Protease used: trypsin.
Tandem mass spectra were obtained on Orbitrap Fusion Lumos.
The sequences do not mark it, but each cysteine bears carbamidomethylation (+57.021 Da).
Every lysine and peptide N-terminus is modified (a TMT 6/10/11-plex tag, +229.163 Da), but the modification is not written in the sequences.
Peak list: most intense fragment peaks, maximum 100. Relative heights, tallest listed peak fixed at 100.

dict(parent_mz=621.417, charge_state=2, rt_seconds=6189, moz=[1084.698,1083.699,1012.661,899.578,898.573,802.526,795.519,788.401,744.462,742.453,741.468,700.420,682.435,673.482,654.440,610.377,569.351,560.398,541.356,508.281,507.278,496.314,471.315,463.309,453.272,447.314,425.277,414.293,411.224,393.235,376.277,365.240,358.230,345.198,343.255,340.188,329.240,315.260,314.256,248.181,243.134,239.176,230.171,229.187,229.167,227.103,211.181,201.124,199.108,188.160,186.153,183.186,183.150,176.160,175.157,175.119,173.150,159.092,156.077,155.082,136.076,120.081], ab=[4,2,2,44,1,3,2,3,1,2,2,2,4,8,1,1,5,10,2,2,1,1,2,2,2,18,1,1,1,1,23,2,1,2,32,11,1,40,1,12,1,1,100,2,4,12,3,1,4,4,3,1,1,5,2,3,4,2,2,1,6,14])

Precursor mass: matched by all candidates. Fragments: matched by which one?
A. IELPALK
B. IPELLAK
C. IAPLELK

B = IPELLAK. Looking at matched b and y ions, we get 5 for A, 10 for B and 4 for C.

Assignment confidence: very high, 99%
Matched peaks: 199.108: internal PE-CO; 227.103: internal PE; 230.171: whole tag; 243.134: internal EL; 315.260: a1; 340.188: internal PEL; 343.255: b1; 376.277: y1; 447.314: y2; 453.272: internal PELL; 541.356: a3; 560.398: y3; 569.351: b3; 654.440: a4; 673.482: y4; 682.435: b4; 795.519: b5; 802.526: y5; 899.578: y6